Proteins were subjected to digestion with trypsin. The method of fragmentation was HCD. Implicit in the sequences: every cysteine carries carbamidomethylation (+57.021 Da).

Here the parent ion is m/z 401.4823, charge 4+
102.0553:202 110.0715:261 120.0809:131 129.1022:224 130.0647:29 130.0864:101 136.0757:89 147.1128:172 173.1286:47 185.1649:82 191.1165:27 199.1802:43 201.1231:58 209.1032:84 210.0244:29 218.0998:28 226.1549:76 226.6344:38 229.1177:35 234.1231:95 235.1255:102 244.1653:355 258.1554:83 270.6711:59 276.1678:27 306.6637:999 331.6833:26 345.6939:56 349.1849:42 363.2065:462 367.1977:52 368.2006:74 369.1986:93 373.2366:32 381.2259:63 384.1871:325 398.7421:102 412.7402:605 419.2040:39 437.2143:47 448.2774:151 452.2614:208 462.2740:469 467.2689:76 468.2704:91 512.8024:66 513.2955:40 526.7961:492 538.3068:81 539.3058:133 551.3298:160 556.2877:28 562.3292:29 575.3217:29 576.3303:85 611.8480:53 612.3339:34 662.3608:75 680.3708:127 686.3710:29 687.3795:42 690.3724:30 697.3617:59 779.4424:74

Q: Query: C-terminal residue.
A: Lysine, symbol K.

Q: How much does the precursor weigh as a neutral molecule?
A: 1601.900 Da, obtained as 4 × (m/z − 1.00728).

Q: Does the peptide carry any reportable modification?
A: No modification to report.

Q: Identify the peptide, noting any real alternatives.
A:
1) SRRPDLVVEVAHPK 99%

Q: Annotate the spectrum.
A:
- imm E, 102.0553
- imm H, 110.0715
- y_1-H2O, 129.1022
- y_1-NH3, 130.0864
- y_1, 147.1128
- y_3²⁺, 191.1165
- DL-CO internal, 201.1231
- AH internal, 209.1032
- y_2-H2O, 226.1549
- y_4²⁺, 226.6344
- DL internal, 229.1177
- y_2, 244.1653
- y_5²⁺, 276.1678
- b_5²⁺, 306.6637
- y_6-H2O²⁺, 331.6833
- b_6²⁺, 363.2065
- y_3, 381.2259
- b_7²⁺, 412.7402
- EVAH internal, 437.2143
- y_4, 452.2614
- b_8²⁺, 462.2740
- b_9²⁺, 526.7961
- y_5, 551.3298
- b_10²⁺, 576.3303
- b_11²⁺, 611.8480
- y_6-H2O, 662.3608
- y_6, 680.3708
- y_7, 779.4424